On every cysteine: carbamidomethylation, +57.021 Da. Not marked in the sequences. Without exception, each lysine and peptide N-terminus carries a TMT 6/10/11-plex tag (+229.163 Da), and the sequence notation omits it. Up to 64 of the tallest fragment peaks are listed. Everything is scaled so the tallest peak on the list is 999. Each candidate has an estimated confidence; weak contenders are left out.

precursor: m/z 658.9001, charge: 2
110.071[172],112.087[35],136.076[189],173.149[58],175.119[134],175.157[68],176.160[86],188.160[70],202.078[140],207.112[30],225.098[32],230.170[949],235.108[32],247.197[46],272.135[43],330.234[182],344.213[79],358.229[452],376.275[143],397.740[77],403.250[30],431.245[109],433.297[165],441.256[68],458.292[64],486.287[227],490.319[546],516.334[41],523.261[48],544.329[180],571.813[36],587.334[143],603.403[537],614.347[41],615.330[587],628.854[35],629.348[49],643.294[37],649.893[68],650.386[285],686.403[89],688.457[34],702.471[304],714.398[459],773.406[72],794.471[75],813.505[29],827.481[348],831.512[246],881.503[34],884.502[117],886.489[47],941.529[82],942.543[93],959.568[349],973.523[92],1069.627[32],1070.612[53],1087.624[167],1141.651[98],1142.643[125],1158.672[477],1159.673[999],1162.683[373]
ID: QQEVLGGK
Probability: 0.99
Modifications: only the fixed ones | Monoisotopic mass: 1315.7865 Da | Error: -0.7 ppm | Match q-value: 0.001
What each peak is: 376.275 y1 | 433.297 y2 | 490.319 y3 | 603.403 y4 | 702.471 y5 | 831.512 y6 | 959.568 y7 | 358.229 b1 | 486.287 b2 | 615.330 b3 | 714.398 b4 | 827.481 b5 | 884.502 b6 | 941.529 b7 | 813.505 y6-H2O | 942.543 y7-NH3 | 330.234 a1 | 458.292 a2 | 587.334 a3 | 686.403 a4 | 649.893 prec-H2O(2+) | 650.386 prec-NH3(2+) | 230.170 intact tag

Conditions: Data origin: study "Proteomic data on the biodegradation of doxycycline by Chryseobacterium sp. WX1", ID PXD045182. Taxon: Chryseobacterium sp. P567. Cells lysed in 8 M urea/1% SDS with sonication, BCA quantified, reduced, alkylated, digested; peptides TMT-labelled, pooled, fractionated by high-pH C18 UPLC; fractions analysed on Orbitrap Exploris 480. Experimental condition: strain: WX1; material: cells; time: 24 h; medium: doxycycline degradation medium. Digestion of the proteins employed trypsin. The fragmentation method was HCD, and the measurements were made on Orbitrap Exploris 480.